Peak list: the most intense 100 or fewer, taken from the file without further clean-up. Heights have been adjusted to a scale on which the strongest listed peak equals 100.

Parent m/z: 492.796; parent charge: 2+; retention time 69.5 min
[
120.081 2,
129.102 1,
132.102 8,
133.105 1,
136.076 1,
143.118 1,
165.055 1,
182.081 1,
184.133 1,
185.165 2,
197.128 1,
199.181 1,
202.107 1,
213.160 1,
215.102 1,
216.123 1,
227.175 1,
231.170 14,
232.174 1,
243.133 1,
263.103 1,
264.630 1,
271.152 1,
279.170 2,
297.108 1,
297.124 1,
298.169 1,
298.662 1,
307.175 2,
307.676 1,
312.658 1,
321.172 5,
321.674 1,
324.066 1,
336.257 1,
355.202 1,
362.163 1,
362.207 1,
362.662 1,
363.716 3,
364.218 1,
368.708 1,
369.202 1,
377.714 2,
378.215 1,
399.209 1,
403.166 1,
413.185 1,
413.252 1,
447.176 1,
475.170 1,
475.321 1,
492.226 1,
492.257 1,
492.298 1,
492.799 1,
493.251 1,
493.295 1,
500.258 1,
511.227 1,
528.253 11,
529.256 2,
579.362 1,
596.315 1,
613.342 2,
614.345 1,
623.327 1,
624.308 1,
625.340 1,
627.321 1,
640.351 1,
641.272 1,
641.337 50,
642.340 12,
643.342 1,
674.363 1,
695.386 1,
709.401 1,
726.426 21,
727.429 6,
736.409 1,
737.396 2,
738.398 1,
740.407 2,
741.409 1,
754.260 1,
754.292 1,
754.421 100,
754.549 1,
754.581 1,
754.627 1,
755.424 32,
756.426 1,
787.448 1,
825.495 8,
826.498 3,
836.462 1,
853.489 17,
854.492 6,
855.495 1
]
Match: RLNAGEIVI
Reliability: 85%
Other candidates: NRGAELLVL (10%)
Formula: C43H77N13O13 | Share of listed intensity explained: 75% | Cleavages seen: 3 of 8 | Observed mass: 983.577 Da | Order not shown by the fragments: R1-E6
Annotated peaks for the leading candidate: y1 +I (132.102), y2 +V (231.170), b6 (641.337), b6^2 (321.172), b7 +I (754.421), b7^2 (377.714), b8 +V (853.489), y2-H2O (213.160), b6-H2O (623.327), b6-NH3 (624.308), b6-NH3^2 (312.658), b7-H2O (736.409), b7-NH3 (737.396), b7-H2O^2 (368.708), b7-NH3^2 (369.202), b8-NH3 (836.462), a6 (613.342), a7 (726.426), a8 (825.495), prec^2 (492.799), EI internal (243.133), y1+i (133.105), y2+i (232.174), b6^2+i (321.674), b7^2+i (378.215), a6+i (614.345), b6+i (642.340), b6+2i (643.342), a7+i (727.429), b7-NH3+i (738.398), a8+i (826.498), b8+i (854.492), b8+2i (855.495)

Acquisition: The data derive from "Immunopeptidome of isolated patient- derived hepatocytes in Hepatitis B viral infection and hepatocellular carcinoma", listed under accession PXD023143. Sample: Homo sapiens. Sample conditions: extract: HLA-I bound peptides (immunoprecipitation). The experiment did not involve protease digestion of the sample. Mass spectrometer: Orbitrap Fusion Lumos. Fragmentation method: HCD.